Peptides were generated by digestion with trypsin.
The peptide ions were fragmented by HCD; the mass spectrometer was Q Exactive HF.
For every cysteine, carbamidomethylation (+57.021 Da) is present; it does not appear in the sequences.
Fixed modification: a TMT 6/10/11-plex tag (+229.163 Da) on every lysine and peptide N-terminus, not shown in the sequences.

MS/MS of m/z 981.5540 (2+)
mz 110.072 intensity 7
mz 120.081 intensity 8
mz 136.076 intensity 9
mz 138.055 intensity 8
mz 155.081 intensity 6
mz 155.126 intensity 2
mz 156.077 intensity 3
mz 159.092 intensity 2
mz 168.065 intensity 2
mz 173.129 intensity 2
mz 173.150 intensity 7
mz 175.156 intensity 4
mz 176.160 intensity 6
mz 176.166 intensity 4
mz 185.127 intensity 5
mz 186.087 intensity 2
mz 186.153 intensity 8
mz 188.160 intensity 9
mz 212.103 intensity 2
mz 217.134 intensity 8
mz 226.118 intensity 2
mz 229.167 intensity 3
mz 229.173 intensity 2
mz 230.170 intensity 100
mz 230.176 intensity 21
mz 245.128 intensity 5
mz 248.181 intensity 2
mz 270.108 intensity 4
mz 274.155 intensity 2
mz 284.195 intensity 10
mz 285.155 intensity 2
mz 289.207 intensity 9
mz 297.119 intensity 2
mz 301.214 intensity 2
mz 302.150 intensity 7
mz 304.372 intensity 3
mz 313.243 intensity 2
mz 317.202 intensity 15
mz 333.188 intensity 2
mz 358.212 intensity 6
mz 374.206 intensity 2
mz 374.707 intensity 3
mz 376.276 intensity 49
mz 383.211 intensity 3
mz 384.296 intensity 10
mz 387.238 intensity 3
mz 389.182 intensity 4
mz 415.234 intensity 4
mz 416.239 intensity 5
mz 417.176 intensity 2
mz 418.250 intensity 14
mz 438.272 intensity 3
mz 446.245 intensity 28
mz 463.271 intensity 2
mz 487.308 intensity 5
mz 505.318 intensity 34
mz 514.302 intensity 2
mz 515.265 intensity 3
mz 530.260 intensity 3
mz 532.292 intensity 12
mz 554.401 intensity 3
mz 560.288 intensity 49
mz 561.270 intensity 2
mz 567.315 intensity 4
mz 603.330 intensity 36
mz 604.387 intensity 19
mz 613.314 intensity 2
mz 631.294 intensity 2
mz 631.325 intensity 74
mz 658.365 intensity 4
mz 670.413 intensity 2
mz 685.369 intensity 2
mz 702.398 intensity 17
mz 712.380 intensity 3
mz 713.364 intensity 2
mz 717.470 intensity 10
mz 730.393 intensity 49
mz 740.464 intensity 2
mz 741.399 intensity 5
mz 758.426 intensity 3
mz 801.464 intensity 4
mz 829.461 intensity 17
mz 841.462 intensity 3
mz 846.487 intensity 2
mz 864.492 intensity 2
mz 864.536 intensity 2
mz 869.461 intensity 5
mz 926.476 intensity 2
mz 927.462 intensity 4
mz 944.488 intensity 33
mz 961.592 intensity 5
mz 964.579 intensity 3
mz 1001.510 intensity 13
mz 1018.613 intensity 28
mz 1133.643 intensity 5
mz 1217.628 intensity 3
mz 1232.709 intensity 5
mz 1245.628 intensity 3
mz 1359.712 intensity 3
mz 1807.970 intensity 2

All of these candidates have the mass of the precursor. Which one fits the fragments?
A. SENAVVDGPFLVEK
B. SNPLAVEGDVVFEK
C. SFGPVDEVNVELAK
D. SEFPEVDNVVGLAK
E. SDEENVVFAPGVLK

The answer is A.

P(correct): 0.99
What each peak is: {"y1": 376.276, "y2": 505.318, "y3": 604.387, "y4": 717.470, "y5": 864.536, "y6": 961.592, "y7": 1018.613, "y8": 1133.643, "y9": 1232.709, "b1": 317.202, "b2": 446.245, "b3": 560.288, "b4": 631.325, "b5": 730.393, "b6": 829.461, "b7": 944.488, "b8": 1001.510, "b10": 1245.628, "y2-H2O": 487.308, "b4-H2O": 613.314, "b5-H2O": 712.380, "b5-NH3": 713.364, "b7-H2O": 926.476, "b7-NH3": 927.462, "a1": 289.207, "a2": 418.250, "a3": 532.292, "a4": 603.330, "a5": 702.398, "a6": 801.464, "a10": 1217.628, "internal-GP": 155.081, "internal-NA": 186.087, "internal-PF-CO": 217.134, "internal-PF": 245.128, "internal-DGP": 270.108, "internal-NAV": 285.155, "internal-GPF": 302.150, "internal-PFL": 358.212, "internal-GPFL": 415.234, "internal-DGPF": 417.176, "immonium F": 120.081, "cleaved tag": 230.170}